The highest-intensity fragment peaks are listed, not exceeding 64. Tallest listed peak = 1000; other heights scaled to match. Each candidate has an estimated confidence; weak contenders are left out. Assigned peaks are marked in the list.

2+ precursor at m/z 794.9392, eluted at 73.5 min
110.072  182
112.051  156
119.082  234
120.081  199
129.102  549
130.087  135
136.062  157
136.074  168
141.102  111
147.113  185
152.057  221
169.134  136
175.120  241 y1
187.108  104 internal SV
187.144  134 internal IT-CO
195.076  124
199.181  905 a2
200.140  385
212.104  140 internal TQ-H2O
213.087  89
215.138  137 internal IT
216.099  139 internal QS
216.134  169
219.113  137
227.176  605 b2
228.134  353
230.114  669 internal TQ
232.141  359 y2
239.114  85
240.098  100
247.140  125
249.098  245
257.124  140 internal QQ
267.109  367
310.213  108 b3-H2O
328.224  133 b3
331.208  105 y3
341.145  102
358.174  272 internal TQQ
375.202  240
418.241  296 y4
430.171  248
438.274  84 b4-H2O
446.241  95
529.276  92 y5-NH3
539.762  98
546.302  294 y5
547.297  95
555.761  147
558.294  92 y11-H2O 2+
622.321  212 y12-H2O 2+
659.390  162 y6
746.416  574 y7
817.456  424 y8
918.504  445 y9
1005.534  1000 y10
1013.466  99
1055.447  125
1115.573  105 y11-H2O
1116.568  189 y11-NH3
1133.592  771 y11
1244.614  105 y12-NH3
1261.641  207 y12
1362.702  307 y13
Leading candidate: LITQQSTASIQSVGR
Estimated probability: 0.99
Chemical formula: C66H117N21O24; Monoisotopic mass: 1587.8580 Da; Precursor error: +3.7 ppm; Share of listed intensity explained: 62%; From protein: Sodium/potassium-transporting ATPase subunit beta (nkb-2, Q9XUG9); Position in protein: 71-85; Observed mass: 1587.864 Da; Residues whose order the peaks leave open: none

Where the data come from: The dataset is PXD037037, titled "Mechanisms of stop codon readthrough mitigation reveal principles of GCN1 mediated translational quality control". Species in the dataset: Caenorhabditis elegans and Homo sapiens. The proteins had been digested by trypsin. Mass spectrometer Q Exactive HF, fragmentation HCD.